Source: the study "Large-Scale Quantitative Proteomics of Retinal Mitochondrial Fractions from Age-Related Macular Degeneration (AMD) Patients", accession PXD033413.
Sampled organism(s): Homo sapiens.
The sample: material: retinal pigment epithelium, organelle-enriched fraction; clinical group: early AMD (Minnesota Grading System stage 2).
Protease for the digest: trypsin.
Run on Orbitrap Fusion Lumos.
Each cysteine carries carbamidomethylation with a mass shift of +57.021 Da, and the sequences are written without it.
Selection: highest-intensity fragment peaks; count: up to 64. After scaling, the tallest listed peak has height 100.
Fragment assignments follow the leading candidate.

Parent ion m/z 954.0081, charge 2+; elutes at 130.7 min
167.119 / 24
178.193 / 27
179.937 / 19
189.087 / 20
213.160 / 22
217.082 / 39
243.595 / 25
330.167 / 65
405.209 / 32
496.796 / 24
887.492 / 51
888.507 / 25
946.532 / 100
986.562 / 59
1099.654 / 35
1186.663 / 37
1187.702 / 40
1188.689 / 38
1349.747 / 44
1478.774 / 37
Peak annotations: 405.209 = y4, 887.492 = y8, 986.562 = y9 +V, 1099.654 = y10 +I, 1186.663 = y11 +S, 1349.747 = y12 +Y, 1478.774 = y13 +E, 217.082 = b2 +TD, 330.167 = b3 +L, 189.087 = a2, 213.160 = int LV
Peptide matches:
- TDLVEYSIVIQQLSNGK	99%
Chemical formula: C84H139N21O29; Theoretical neutral mass: 1906.0048 Da; Explained intensity: 58%; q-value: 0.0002; Source protein: Dolichyl-diphosphooligosaccharide--protein glycosyltransferase 48 kDa subunit (DDOST, P39656); Organism: Homo sapiens; Precursor neutral mass: 1906.002 Da; Specificity: one end was not made by the enzyme; Stretches of unproven order: T1-D2, I10-L13, S14-K17